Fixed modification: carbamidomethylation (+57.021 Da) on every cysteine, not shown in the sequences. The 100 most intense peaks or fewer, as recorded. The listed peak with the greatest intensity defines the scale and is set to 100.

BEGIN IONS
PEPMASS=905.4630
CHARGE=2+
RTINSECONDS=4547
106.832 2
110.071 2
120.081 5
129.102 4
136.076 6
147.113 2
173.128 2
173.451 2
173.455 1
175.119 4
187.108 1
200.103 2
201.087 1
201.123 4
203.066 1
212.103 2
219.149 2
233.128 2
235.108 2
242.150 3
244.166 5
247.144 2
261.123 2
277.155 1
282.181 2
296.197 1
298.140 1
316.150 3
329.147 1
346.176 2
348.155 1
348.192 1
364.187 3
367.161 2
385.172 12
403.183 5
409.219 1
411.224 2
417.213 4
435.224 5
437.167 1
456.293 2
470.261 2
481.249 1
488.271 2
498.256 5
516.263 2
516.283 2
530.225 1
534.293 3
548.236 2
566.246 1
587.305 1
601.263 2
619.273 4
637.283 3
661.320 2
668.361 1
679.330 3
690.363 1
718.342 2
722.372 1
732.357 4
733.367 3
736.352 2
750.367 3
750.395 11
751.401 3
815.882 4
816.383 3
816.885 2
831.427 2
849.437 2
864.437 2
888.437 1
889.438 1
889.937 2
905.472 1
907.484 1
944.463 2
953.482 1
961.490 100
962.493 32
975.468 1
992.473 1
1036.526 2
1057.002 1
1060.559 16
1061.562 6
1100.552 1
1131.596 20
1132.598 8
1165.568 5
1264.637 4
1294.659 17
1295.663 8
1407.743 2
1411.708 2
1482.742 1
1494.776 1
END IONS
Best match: SDISLYAVPNPPFSFR
Estimated probability: 99%
Formula: C85H124N20O24
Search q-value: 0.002
Protein: Periplasmic substrate-binding protein (SMUL_2575, A0AA86ANA4)
Taxon: Sulfurospirillum multivorans
Order taken from the database: S1-D2, P11-F13, S14-F15
Assignments:
* 961.490 = y8
* 962.493 = y8 13C
* 1131.596 = y10
* 1294.659 = y11
* 1060.559 = y9
* 385.172 = b4-18
* 750.395 = y6
* 1295.663 = y11 13C
* 1132.598 = y10 13C
* 136.076 = imm(Y)
* 1061.562 = y9 13C
* 120.081 = imm(F)
* 403.183 = b4
* 498.256 = b5-18
* 435.224 = int. SLYA
* 201.123 = int. IS
* 732.357 = b7-18
* 175.119 = y1
* 316.150 = b3
* 750.367 = b7
* 751.401 = y6 13C
* 364.187 = int. SLY
* 679.330 = b6
* 346.176 = int. SLY-18
* 173.128 = int. IS-28
* 661.320 = b6-18
* 944.463 = y8-17
* 516.263 = b5
* 212.103 = int. PN
* 864.437 = y7
* 488.271 = a5
* 849.437 = b8
* 235.108 = int. YA
* 831.427 = b8-18
* 1407.743 = y12
* 298.140 = b3-18
* 722.372 = a7
* 409.219 = y3
* 481.249 = y8(2+)
* 1494.776 = y13
* 348.192 = int. LYA
* 203.066 = b2
* 277.155 = int. LY

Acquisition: Species in the dataset: Sulfurospirillum multivorans and Sulfurospirillum cavolei NBRC 109482. Protease: trypsin. Acquisition: HCD on Orbitrap Fusion.